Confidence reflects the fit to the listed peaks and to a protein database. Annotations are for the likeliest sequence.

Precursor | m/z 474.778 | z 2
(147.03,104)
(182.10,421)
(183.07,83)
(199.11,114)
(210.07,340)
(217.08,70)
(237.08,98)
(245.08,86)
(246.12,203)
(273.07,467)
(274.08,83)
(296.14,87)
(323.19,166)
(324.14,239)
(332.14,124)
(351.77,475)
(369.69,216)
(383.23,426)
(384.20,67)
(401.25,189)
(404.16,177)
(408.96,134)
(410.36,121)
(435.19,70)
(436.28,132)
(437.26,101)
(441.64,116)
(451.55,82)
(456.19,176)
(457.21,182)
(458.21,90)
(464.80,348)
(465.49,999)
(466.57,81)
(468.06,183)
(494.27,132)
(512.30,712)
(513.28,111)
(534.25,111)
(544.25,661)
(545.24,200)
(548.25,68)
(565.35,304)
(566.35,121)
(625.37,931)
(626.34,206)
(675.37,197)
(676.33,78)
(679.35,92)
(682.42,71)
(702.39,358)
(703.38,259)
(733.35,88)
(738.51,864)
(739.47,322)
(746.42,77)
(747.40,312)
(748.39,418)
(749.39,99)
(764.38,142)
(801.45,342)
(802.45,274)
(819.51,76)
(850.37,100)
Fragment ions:
m/z 147.03: y1 +K
m/z 246.12: y2 +V
m/z 383.23: y3 +H
m/z 512.30: y4 +E
m/z 625.37: y5 +L
m/z 738.51: y6 +I
m/z 369.69: y6^2+
m/z 324.14: b3 +(pyro)-QVI
m/z 494.27: y4-18
m/z 819.51: y7-18
m/z 548.25: b5-18
m/z 296.14: a3
m/z 675.37: a6
m/z 465.49: precursor-18^2+
m/z 384.20: y3 13C
m/z 513.28: y4 13C
m/z 626.34: y5 13C
m/z 739.47: y6 13C
Candidate: (pyro)-QVILEHVK (98%)
Modified residues: cyclisation to pyroglutamate on the N-terminus
Share of listed intensity explained: 40%
Bonds covered: 6 of 7
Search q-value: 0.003
Source protein: Ferredoxin--NADP reductase (HNR31_002408, A0A7W0BZ34)
Location: 224-231
Protein's organism: Thermaerobacillus caldiproteolyticus
Precursor neutral mass: 947.541 Da
Order not fixed by the main ion series: Q1-V2

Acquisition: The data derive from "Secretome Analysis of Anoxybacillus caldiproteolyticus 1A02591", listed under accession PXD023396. Sample source (organism): Thermaerobacillus caldiproteolyticus. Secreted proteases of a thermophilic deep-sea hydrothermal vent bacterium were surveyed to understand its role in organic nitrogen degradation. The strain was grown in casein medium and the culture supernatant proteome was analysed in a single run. Culture supernatant after 12 h at 55°C in casein medium; proteins precipitated with TCA/acetone, denatured in guanidine-HCl, reduced, alkylated, trypsin digested, ZipTip C18 desalted; LC-MS/MS on LTQ Orbitrap Elite. The protease here was trypsin. These are CID spectra acquired on LTQ Orbitrap Elite. The fragment scans are low resolution (about ±0.5 m/z).